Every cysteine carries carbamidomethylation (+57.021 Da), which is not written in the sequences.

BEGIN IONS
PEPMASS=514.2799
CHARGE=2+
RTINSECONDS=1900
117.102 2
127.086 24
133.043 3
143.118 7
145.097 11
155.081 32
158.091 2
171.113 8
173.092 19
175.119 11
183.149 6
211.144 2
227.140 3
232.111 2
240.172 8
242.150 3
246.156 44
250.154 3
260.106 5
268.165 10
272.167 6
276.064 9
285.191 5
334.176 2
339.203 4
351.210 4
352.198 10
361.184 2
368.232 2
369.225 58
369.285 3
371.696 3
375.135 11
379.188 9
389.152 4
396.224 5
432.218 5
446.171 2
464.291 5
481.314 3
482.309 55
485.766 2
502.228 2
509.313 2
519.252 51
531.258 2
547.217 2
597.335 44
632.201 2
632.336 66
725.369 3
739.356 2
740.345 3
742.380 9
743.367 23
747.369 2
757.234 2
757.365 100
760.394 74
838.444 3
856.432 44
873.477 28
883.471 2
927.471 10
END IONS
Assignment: GPIQLSADAR
Certainty: 0.99
Mods: none | Formula: C43H74N14O15 | Calculated mass: 1026.5458 Da | Share of listed intensity explained: 48% | Bonds covered: 9 of 9 | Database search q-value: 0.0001 | Protein: Microtubule-associated protein 6 (Map6, Q63560) | Position in protein: 202-211 | Species: Rattus norvegicus | Observed mass: 1026.545 Da | Order not fixed by the main ion series: none
Fragment ions:
* 175.12 = y1+
* 246.16 = y2+
* 361.18 = y3+
* 432.22 = y4+
* 519.25 = y5+
* 632.34 = y6+
* 760.39 = y7+
* 873.48 = y8+
* 485.77 = y9++
* 155.08 = b2+
* 268.17 = b3+
* 396.22 = b4+
* 509.31 = b5+
* 158.09 = y1-NH3+
* 502.23 = y5-NH3+
* 742.38 = y7-H2O+
* 743.37 = y7-NH3+
* 371.70 = y7-H2O++
* 250.15 = b3-H2O+
* 127.09 = a2+
* 240.17 = a3+
* 368.23 = a4+
* 481.31 = a5+
* 183.15 = PI-CO internal
* 211.14 = PI internal
* 242.15 = IQ internal
* 339.20 = PIQ internal
Probably mixed in: TAVCDIPPR (2+, m/z 514.76): b2+ 173.09, y3+ 369.23, y4+ 482.31, b5+ 547.22, y5+ 597.34, y6+ 757.37, y7+ 856.43, y8+ 927.47

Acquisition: Biological source: Rattus norvegicus. The sample was digested using trypsin. Measured on Orbitrap Exploris 480 (HCD).